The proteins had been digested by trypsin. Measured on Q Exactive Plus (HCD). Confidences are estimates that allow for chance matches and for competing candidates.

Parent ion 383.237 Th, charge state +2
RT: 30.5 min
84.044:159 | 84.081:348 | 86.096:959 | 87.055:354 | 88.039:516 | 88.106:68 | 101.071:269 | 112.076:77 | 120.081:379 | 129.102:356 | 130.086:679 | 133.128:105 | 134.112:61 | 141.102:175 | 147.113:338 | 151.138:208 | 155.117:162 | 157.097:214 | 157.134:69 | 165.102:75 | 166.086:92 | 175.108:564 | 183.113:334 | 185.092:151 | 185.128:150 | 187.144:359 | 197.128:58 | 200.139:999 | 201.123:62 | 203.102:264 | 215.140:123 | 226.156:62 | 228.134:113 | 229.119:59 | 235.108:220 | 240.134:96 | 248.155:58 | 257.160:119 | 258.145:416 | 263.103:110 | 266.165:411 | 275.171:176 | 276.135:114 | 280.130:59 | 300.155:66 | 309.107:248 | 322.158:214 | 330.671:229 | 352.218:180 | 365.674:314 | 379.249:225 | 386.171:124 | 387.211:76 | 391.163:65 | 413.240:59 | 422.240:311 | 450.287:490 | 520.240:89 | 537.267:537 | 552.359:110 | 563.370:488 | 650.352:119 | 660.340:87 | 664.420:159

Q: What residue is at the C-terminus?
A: Lysine [K].

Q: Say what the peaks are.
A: L/I immonium at 86.096, D immonium at 88.039, y1-H2O+ at 133.128, y1-NH3+ at 134.112, y1+ at 151.138, a2+ at 175.108, b2-H2O+ at 185.092, b2+ at 203.102, y2-H2O+ at 248.155, y2+ at 266.165, int(ALD) at 300.155, y3+ at 379.249, int(LALD) at 413.240, y4+ at 450.287, y5+ at 563.370, y6+ at 664.420

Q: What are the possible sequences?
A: TTLALDK(+4)
ID confidence: 99%